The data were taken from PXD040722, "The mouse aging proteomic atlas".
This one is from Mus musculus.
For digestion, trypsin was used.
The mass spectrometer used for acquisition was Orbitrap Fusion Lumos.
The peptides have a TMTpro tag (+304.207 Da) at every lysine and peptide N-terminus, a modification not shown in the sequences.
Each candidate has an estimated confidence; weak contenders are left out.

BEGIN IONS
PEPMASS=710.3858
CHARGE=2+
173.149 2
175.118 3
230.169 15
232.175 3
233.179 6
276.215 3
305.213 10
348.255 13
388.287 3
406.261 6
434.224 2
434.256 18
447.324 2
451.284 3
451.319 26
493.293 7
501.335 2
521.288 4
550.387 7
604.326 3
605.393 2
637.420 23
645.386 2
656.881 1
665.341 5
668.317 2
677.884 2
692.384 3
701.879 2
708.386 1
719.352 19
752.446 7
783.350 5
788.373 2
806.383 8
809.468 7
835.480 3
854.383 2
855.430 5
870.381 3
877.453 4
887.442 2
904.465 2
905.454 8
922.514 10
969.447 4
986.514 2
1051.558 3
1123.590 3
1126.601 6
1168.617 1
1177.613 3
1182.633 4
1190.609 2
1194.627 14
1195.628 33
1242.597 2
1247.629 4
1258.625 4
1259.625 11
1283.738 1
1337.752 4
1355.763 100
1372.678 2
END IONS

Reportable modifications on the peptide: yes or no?
Yes; oxidation on M3.

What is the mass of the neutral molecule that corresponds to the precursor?
Using (m/z − 1.00728) × 2, the mass is 1418.757 Da.

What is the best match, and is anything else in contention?
ESM(+15.99)DSVK, probability 0.99

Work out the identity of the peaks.
451.319 [y1] | 550.387 [y2] | 637.420 [y3] | 752.446 [y4] | 986.514 [y6] | 434.256 [b1] | 521.288 [b2] | 668.317 [b3] | 783.350 [b4] | 870.381 [b5] | 969.447 [b6] | 835.480 [y5-64] | 922.514 [y6-64] | 604.326 [b3-64] | 719.352 [b4-64] | 806.383 [b5-64] | 905.454 [b6-64] | 406.261 [a1] | 493.293 [a2] | 305.213 [tag ion]

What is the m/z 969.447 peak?
The peak at m/z 969.447 is b6: the first 6 residues (ESMDSV), charge 1+.